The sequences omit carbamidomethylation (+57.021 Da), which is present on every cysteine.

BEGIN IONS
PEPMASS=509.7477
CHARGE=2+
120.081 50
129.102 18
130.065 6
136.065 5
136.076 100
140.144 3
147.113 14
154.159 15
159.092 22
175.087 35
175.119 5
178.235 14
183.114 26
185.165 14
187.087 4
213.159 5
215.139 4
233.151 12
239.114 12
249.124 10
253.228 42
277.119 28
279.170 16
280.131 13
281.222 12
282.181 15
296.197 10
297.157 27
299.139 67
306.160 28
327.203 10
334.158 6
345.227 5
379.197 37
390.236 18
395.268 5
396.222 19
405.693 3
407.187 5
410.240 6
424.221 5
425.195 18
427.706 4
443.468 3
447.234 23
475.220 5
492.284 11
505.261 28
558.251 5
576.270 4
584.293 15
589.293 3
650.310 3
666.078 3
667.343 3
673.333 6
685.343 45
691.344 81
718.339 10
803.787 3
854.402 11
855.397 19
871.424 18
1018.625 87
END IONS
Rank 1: FWTHWNK (prob. 0.98)
Mods: none
Molecular formula: C51H63N13O10
Monoisotopic mass: 1017.4821 Da
Explained intensity: 24%
Backbone bonds with an ion: 5 of 6
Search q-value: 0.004
Residues whose order the peaks leave open: W5-N6
Peak annotations: 120.081 imm(F), 129.102 y1-18, 147.113 y1, 159.092 imm(W), 306.160 a2, 334.158 b2, 407.187 internal WTH-18, 425.195 internal WTH, 427.706 y6-17(2+), 447.234 y3, 584.293 y4, 667.343 y5-18, 685.343 y5, 854.402 y6-17, 871.424 y6

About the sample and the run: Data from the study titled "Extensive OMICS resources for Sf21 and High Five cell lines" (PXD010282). The study covers Spodoptera frugiperda and Trichoplusia ni. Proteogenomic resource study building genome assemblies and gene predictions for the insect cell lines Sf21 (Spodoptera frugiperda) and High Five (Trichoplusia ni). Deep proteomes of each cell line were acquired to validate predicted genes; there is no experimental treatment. Sample details: strain: High Five; material: cells; extract: tryptic peptides, high pH reversed-phase prefractionated; method: MaxQuant Andromeda peak list, HCD FTMS. Proteins were proteolysed with trypsin. Fragment peaks have been charge-reduced to 1+ wherever their charge could be determined.